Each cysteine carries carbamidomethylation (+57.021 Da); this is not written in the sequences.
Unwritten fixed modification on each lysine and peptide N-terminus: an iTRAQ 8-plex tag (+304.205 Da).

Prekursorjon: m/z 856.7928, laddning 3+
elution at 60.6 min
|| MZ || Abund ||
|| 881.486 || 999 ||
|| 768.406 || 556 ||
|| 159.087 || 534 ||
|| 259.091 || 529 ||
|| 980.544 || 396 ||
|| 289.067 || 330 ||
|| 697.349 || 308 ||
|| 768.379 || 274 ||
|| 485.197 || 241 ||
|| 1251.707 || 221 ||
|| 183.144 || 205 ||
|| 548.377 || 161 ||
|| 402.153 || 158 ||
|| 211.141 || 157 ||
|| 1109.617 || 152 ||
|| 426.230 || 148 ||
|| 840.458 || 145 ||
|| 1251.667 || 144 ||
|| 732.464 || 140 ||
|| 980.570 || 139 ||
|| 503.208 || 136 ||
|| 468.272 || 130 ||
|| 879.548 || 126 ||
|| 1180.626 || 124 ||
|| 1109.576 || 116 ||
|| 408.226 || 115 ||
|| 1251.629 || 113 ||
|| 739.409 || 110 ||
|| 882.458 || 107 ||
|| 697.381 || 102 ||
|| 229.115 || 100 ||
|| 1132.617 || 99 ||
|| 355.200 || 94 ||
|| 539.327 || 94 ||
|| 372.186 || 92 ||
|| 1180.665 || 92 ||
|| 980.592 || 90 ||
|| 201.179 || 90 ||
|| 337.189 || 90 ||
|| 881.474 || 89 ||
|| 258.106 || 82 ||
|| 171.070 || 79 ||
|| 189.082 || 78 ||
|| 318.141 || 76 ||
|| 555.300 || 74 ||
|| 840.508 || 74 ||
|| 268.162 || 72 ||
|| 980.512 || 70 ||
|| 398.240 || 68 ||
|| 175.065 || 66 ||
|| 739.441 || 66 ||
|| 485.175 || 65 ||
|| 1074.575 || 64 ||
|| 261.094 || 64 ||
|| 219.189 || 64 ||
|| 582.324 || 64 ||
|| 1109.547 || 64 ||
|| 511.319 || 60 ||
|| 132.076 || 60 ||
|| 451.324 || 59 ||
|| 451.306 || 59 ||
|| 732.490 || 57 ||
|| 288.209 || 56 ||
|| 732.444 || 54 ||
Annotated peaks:
m/z 468.272: b1
m/z 582.324: b2
m/z 697.349: b3
m/z 768.379: b4
m/z 881.474: b5
m/z 980.544: b6
m/z 1109.576: b7
m/z 1180.626: b8
m/z 1251.667: b9
Peptide call: YNDALVEAAWPLGSAIEAVSST
Certainty: good, 90%
Alternative assignments: nothing close
Formula: C108[13C]7H178N27[15N]O38
Monoisotopic mass: 2567.3062 Da
Mass error: +19.6 ppm
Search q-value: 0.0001

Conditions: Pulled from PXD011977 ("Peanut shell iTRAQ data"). Taxon: Arachis hypogaea. Conditions of this sample: run type: fraction series; material: shell; extract: high-pH reversed-phase peptide fraction; itraq channels: mixed treatment conditions. The protein sample was treated with trypsin for digestion. Instrument of acquisition: TripleTOF 5600.